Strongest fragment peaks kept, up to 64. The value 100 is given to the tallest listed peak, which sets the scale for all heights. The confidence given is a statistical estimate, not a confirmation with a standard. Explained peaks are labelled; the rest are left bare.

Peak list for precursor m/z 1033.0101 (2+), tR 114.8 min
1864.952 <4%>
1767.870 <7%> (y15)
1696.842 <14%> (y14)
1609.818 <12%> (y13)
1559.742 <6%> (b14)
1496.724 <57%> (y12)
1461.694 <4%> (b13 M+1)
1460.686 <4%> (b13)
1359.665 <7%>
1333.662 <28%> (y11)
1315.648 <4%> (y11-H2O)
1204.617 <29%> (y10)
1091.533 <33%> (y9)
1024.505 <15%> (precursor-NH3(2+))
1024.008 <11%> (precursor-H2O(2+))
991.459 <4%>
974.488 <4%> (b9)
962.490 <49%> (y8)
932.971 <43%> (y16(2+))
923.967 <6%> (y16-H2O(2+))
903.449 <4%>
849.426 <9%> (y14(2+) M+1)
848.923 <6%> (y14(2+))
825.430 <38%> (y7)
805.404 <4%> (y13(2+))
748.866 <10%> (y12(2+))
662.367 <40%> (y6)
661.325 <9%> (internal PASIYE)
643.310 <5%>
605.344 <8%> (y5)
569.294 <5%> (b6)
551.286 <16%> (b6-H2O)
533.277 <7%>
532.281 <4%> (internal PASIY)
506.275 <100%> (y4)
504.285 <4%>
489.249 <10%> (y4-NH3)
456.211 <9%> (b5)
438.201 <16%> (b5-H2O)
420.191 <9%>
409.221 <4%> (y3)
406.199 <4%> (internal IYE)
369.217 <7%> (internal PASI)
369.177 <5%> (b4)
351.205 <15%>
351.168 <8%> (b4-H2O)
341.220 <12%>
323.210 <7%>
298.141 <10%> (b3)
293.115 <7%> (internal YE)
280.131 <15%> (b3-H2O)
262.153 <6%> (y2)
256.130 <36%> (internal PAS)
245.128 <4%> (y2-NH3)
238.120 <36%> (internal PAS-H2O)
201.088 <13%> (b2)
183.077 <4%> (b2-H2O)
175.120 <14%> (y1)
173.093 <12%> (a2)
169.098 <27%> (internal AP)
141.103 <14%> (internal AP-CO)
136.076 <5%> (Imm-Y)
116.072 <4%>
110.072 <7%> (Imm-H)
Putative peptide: EAPASIYELEHYGVPFSR
ID confidence: 99%
Alternatives: none found
Modified residues: none; Molecular formula: C95H137N23O29; Theoretical neutral mass: 2063.9953 Da; Cleavages seen: 16 of 17; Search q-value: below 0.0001; From protein: Succinate dehydrogenase [ubiquinone] flavoprotein subunit, mitochondrial (SDH12, Q5A1E8); Residues: 138-155; Stretches of unproven order: E1-A2

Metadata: Sample source (organism): Candida albicans. Sample details: material: isolated mitochondria; extract: FASP trypsin digest. The proteins had been digested by trypsin. Acquisition: HCD on LTQ Orbitrap Elite.